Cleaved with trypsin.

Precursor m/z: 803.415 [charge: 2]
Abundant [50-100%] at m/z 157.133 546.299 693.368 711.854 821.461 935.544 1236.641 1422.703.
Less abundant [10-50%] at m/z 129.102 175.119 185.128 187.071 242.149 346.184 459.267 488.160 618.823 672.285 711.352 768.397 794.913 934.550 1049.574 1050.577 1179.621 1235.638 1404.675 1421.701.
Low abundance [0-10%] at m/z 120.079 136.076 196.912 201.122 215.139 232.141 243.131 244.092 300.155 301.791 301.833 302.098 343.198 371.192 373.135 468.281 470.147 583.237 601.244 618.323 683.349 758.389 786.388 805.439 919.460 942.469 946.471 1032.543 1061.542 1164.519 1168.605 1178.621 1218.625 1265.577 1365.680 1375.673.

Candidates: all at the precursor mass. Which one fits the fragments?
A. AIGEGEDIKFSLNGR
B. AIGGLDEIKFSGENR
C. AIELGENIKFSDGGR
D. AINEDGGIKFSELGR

A, namely AIGEGEDIKFSLNGR.

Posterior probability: 0.99
Interpreted peaks: 120.079 (immonium F); 157.133 (a2); 175.119 (y1); 185.128 (b2); 187.071 (GE internal); 201.122 (SL internal); 232.141 (y2); 242.149 (b3); 244.092 (GEG internal); 300.155 (IGE internal); 302.098 (GED internal); 343.198 (a4); 346.184 (y3); 371.192 (b4); 373.135 (GEGE internal); 459.267 (y4); 546.299 (y5); 618.323 (y11 2+); 672.285 (b7); 693.368 (y6); 711.352 (y13 2+); 821.461 (y7); 934.550 (y8); 1032.543 (y9-NH3); 1049.574 (y9); 1050.577 (y9 iso1); 1178.621 (y10); 1235.638 (y11); 1404.675 (y13-NH3); 1421.701 (y13)